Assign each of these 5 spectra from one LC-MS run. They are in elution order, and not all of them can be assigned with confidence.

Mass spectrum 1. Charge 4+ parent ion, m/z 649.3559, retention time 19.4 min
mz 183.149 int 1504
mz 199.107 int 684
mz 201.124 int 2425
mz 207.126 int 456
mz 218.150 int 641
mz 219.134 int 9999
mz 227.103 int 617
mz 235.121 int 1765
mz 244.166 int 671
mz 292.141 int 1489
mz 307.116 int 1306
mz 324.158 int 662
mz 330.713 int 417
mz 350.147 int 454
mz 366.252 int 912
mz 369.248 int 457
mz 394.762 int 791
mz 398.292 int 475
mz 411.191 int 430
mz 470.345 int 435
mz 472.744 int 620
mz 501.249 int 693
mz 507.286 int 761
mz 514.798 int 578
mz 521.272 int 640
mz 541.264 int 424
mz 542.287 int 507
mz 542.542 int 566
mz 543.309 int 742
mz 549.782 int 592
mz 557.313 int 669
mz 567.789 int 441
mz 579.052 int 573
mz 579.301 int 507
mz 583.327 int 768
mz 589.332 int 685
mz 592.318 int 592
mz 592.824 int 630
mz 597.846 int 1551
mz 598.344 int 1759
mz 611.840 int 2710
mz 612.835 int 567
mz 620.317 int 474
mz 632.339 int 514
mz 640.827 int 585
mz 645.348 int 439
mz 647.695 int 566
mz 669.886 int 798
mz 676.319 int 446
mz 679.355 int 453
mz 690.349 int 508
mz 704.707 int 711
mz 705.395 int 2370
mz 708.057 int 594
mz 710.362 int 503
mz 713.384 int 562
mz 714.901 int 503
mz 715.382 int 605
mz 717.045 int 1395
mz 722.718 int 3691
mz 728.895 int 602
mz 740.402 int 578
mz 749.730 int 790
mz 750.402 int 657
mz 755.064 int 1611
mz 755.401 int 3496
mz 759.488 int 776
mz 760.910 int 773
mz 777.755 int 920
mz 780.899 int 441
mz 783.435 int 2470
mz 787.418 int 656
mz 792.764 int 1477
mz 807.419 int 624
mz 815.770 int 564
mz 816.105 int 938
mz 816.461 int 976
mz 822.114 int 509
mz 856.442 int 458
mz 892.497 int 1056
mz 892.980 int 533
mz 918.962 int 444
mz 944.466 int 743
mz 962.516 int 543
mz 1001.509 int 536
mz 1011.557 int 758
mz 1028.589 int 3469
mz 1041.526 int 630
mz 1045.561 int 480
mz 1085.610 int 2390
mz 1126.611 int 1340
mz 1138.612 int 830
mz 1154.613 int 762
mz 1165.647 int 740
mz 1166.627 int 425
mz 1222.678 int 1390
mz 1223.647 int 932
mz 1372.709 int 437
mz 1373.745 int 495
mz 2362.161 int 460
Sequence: KLRVYVGPDHPH[+57.0215]QAQRPEPISL
Probability correct: 25%
Other contenders: KLRVYVGPD[+57.0215]HPHQAQRPEPISL (10%); something unlisted (65%)
What each peak is (top candidate): 219.134: y2, 1138.612: y10, 715.382: y12^2, 398.292: b3, 330.713: b5^2, 759.488: b6, 1028.589: b9, 514.798: b9^2, 1165.647: b10, 583.327: b10^2, 728.895: b12^2, 722.718: b18^3, 755.064: b19^3, 792.764: b20^3, 201.124: y2-18, 1011.557: b9-17, 1223.647: b21-17^2, 324.158: PEP internal, 350.147: PDH internal, 755.401: b19^3 M+1

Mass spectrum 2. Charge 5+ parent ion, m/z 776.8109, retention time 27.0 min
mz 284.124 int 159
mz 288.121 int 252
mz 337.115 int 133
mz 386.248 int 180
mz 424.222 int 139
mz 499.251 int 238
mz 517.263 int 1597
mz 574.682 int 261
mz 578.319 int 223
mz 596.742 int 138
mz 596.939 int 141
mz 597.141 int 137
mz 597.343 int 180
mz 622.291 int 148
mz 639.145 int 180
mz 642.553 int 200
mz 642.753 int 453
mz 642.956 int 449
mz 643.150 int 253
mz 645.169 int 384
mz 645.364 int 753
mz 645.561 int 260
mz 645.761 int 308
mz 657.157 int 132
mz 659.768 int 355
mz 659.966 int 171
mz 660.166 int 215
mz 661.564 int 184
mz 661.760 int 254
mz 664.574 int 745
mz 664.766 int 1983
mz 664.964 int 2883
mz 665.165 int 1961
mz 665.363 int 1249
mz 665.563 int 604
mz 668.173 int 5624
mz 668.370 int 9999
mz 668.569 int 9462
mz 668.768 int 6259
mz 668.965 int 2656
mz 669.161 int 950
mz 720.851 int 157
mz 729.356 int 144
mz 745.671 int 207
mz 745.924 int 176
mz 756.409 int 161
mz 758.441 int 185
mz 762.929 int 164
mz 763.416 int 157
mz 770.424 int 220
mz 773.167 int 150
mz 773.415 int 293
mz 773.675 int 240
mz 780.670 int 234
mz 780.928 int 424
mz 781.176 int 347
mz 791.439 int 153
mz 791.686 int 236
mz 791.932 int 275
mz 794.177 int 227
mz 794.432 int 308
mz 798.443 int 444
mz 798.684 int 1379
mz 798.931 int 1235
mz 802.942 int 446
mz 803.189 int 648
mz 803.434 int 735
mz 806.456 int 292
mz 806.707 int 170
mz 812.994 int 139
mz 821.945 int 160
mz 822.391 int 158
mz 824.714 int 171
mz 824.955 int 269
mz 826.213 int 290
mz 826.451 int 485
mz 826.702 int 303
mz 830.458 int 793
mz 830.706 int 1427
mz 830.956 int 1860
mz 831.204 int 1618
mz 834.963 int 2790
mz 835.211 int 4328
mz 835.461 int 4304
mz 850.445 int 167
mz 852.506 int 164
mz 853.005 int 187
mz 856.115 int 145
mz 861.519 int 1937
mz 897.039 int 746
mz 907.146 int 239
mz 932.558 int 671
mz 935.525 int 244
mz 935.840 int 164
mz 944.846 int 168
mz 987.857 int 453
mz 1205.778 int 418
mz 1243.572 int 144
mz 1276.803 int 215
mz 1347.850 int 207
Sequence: VTNNSSGEHGFLLTADENQAAPTVLRAQVVLKPGESK with an M+2 precursor
Probability correct: 85%
Other contenders: something unlisted (15%)
Modifications: none | Molecular formula: C167H273N49O57 | Matched intensity: 8% | Source protein: EfeO-type cupredoxin-like domain-containing protein (NITMOv2_4492, A0A0K2GIV1)
What each peak is: 517.263: y5, 645.364: y6, 758.441: y7, 812.994: y15^2, 861.519: y16^2, 574.682: y16^3, 897.039: y17^2, 932.558: y18^2, 1243.572: b12, 622.291: b12^2, 729.356: b14^2, 822.391: b16^2, 499.251: y5-18, 852.506: y16-18^2, 853.005: y16-17^2

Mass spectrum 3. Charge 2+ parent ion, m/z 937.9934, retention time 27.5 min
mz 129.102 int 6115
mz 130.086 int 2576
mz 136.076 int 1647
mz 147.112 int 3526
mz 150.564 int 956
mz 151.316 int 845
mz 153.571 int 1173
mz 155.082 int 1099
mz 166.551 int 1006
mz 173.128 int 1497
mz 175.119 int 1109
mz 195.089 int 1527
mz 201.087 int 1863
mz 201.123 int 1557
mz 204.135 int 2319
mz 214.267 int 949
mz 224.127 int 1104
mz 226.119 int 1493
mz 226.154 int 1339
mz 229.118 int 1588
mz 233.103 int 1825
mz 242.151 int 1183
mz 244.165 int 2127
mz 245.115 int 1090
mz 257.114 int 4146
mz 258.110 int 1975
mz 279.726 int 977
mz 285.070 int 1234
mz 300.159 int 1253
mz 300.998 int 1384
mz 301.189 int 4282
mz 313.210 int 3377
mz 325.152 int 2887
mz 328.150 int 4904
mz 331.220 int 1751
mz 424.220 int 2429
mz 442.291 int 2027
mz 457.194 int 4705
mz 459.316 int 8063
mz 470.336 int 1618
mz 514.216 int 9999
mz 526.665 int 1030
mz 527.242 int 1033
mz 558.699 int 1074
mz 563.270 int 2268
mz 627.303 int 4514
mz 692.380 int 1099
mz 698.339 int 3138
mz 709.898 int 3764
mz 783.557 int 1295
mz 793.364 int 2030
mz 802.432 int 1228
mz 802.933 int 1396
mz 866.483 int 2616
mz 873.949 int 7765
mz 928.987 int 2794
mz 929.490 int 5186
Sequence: [+27.9949]-DIAEGLAAQGFTVDRRK
Probability correct: 90%
Other contenders: none in contention
Modifications: formylation on the N-terminus | Molecular formula: C80H131N25O27 | Matched intensity: 59% | Source protein: Large ribosomal subunit protein bL9 (rplI, A0A0K2G6G8)
What each peak is: 147.112: y1, 459.316: y3, 709.898: y13^2, 866.483: y16^2, 257.114: b2, 328.150: b3, 457.194: b4, 514.216: b5, 627.303: b6, 698.339: b7, 129.102: y1-18, 130.086: y1-17, 442.291: y3-17, 229.118: a2, 300.159: a3, 928.987: parent-18^2, 173.128: TV-28 internal, 201.087: AE internal, 201.123: TV internal, 242.151: GLA internal, 258.110: AEG internal, 313.210: RR internal, 929.490: parent-18^2 M+1

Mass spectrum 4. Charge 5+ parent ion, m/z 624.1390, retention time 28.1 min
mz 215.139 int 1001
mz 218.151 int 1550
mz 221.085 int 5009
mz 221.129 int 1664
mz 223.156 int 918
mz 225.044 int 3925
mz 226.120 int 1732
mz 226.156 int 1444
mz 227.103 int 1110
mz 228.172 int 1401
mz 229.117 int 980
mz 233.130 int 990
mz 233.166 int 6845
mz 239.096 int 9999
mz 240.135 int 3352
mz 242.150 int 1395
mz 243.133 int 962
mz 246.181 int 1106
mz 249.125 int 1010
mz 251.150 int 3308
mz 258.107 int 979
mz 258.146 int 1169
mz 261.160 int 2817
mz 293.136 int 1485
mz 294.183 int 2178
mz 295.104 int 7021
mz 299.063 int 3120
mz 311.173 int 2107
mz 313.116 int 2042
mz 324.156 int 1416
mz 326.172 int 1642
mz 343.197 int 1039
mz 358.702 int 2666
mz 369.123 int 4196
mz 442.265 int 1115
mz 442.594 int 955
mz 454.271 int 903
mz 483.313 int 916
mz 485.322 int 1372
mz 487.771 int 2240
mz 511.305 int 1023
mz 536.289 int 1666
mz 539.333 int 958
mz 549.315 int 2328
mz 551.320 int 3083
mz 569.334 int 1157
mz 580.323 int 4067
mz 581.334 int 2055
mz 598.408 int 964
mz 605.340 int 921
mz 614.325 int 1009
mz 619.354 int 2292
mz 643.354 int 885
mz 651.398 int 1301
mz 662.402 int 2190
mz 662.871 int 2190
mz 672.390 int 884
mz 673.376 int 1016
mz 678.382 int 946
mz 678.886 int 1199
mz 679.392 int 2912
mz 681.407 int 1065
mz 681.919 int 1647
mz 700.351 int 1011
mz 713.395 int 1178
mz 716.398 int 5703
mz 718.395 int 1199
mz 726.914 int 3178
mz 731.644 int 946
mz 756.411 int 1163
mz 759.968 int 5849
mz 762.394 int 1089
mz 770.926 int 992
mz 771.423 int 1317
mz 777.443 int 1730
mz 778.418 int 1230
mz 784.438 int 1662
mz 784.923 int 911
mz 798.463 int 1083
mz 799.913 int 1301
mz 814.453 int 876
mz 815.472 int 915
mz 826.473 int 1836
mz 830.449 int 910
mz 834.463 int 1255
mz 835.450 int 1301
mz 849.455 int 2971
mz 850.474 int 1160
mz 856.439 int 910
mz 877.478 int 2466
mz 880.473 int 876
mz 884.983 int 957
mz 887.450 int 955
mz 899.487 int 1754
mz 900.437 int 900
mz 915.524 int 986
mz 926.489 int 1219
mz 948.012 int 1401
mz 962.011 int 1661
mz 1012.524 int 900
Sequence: FILHMEEKPNFTVADEKAVAKPPEVKF with an M+2 precursor
Probability correct: 80%
Other contenders: something unlisted (20%)
What each peak is: 294.183: y2, 619.354: y5, 716.398: y6, 358.702: y6^2, 915.524: y8, 814.453: y15^2, 261.160: b2, 511.305: b4, 900.437: b7, 826.473: y7-18, 756.411: y14-17^2, 233.166: a2

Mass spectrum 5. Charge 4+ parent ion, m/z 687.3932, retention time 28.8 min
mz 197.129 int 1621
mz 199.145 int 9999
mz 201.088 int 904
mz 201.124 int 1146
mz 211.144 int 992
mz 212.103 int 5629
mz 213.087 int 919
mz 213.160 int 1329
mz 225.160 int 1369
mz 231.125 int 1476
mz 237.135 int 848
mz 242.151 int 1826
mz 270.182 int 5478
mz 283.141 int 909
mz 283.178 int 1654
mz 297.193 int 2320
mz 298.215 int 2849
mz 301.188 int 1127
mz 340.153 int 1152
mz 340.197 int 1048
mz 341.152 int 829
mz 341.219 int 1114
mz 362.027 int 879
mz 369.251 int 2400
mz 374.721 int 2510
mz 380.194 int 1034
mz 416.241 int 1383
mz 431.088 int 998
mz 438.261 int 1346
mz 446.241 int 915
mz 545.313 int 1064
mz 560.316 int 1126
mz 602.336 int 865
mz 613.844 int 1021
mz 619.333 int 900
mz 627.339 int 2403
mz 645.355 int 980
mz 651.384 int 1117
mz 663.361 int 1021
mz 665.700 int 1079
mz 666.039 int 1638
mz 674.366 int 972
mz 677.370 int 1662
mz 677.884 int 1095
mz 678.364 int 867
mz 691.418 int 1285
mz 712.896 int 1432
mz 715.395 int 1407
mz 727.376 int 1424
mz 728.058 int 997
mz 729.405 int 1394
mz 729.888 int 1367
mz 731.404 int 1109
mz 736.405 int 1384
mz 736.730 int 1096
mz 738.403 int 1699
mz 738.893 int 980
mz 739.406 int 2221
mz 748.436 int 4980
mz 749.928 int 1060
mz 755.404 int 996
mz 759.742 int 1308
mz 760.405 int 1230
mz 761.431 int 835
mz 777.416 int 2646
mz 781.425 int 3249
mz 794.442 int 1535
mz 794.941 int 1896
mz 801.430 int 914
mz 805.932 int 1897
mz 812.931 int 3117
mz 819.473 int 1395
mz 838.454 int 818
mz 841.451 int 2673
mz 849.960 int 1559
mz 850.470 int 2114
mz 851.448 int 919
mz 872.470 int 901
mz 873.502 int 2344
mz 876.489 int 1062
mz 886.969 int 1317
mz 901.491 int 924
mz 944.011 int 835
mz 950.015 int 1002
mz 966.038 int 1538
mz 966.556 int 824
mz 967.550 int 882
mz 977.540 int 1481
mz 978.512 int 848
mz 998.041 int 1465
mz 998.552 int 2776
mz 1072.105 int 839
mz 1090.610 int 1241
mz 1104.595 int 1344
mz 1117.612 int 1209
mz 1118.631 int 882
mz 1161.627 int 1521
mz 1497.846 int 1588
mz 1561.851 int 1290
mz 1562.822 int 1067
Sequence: VVVAVAPNPAKHPLFNLAERLDM[+15.9949]VK with an M+2 precursor
Probability correct: 85%
Other contenders: something unlisted (15%)
Modifications: oxidation on M23 | Molecular formula: C125H206N34O33S | Matched intensity: 32% | Source protein: Phosphopantetheine adenylyltransferase (coaD, A0A0K2GC93)
What each peak is: 777.416: y6, 1090.610: y9, 1561.851: y13, 781.425: y13^2, 849.960: y14^2, 998.041: y17^2, 665.700: y17^3, 759.742: y20^3, 199.145: b2, 298.215: b3, 369.251: b4, 760.405: y6-17, 1497.846: y13-64, 841.451: y14-17^2, 819.473: b16-17^2, 242.151: AVA internal, 270.182: VVA internal, 283.141: APN internal, 297.193: PAK internal, 341.219: VAVA internal, 380.194: APNP internal, 446.241: FNLA internal, 666.039: y17^3 M+1

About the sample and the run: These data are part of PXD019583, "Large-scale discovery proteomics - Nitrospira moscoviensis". The sample was taken from Nitrospira moscoviensis. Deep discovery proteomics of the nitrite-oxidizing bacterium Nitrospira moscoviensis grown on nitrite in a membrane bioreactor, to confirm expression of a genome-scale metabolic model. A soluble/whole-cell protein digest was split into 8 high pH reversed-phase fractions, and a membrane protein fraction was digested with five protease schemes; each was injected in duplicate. The sample: strain: M-1; genome: NZ_CP011801.1; material: cells; medium: NOB mineral salts medium with nitrite; setting: membrane bioreactor, steady state; extract: membrane protein fraction (DDM solubilised). Enzyme used for proteolysis: trypsin. The measurements were made on Q Exactive.